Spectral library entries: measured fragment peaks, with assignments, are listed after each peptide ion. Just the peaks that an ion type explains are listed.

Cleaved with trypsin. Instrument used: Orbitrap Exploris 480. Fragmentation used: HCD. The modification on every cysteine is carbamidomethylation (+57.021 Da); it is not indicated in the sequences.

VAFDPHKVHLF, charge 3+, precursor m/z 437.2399
110.0705[21] = H immonium
120.0799[100] = F immonium
143.1169[50] = a2
166.0851[9] = y1
171.1119[27] = b2
191.1167[24] = internal AF-28
219.1107[10] = internal AF
235.1185[16] = internal PH
263.1018[8] = internal FD
279.1699[9] = y2
390.7274[14] = y6^2
439.2527[37] = y7^2
599.3383[8] = internal PHKVH
643.3831[8] = y5
877.4998[9] = y7
Probability: 0.99

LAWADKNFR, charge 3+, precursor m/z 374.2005
120.0800[100] = F immonium
157.1327[31] = a2
159.0905[49] = W immonium
175.1180[42] = y1
185.1271[9] = b2
230.1277[26] = internal AW-28
258.1221[16] = internal AW
322.1837[10] = y2
436.2274[13] = y3
460.2228[8] = y7-17^2
468.7343[9] = y7^2
564.3212[32] = y4
679.3462[25] = y5
750.3842[56] = y6
Probability: 0.99

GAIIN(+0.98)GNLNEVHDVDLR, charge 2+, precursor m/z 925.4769
110.0704[13] = H immonium
175.1177[24] = y1
242.1485[91] = b3
288.2012[100] = y2
403.2267[14] = y3
502.2970[20] = y4
617.3242[16] = y5
690.8403[14] = y12^2
739.8384[14] = y13-17^2
748.3539[15] = y13^2
754.3812[40] = y6
804.8971[21] = y14^2
853.4453[26] = y7
916.9431[9] = precursor-17^2
982.4853[17] = y8
1096.5294[32] = y9
1209.6010[16] = y10
1323.6508[14] = y11
1380.6820[21] = y12
1478.6700[16] = y13-17
1495.7043[89] = y13
1608.7805[19] = y14
Probability: 0.99